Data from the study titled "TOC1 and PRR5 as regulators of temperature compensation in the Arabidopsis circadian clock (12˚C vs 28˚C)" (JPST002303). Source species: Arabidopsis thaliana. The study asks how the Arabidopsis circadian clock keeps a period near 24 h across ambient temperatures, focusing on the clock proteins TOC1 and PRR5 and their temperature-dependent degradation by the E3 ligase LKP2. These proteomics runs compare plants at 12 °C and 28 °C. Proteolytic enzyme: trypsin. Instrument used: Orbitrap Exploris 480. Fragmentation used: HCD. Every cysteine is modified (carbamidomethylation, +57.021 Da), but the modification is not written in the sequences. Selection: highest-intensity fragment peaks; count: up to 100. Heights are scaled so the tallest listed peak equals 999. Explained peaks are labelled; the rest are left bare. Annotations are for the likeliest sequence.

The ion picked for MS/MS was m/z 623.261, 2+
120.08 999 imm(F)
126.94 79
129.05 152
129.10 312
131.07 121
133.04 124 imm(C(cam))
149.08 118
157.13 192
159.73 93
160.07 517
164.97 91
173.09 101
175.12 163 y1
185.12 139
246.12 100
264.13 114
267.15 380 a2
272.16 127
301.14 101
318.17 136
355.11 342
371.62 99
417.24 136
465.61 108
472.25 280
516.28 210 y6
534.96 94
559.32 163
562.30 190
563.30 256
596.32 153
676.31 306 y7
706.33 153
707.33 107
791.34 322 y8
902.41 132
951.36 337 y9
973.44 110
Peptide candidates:
#1 FFCDCGAGGVR 99%
Modified residues: only the fixed ones | Calculated mass: 1244.5067 Da | Matched intensity: 37% | Bond coverage: 5 of 10 | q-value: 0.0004 | Precursor neutral mass: 1244.507 Da | Residues whose order the peaks leave open: G6-V10